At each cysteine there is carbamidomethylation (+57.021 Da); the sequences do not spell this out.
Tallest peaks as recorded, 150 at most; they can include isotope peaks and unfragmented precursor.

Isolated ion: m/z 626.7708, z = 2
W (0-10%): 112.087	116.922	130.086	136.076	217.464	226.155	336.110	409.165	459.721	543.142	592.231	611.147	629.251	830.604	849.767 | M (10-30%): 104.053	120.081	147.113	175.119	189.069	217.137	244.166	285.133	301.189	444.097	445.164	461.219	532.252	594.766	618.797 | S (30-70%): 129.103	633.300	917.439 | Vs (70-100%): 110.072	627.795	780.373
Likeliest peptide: MGM[+15.9949]HFTACGPK
Conf.: 80%
Next best: M[+15.9949]GMHFTACGPK, 15%
Protein match: Ornithine carbamoyltransferase (HMPREF9195_01151, A0AA87TEX5)
Residues: 179-189
Matched peaks (best match):
104.053,immonium M
110.072,immonium H
120.081,immonium F
129.103,y1-H2O+
130.086,y1-NH3+
147.113,y1+
189.069,b2+
226.155,y2-H2O+
244.166,y2+
285.133,internal-HF
301.189,y3+
336.110,b3+
409.165,b4-CH4SO+
461.219,y4+
532.252,y5+
594.766,p-CH4SO++
633.300,y6+
780.373,y7+
917.439,y8+

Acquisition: Experimental condition: material: cell pellet. Enzyme: trypsin. The experiment used Q Exactive as its mass spectrometer.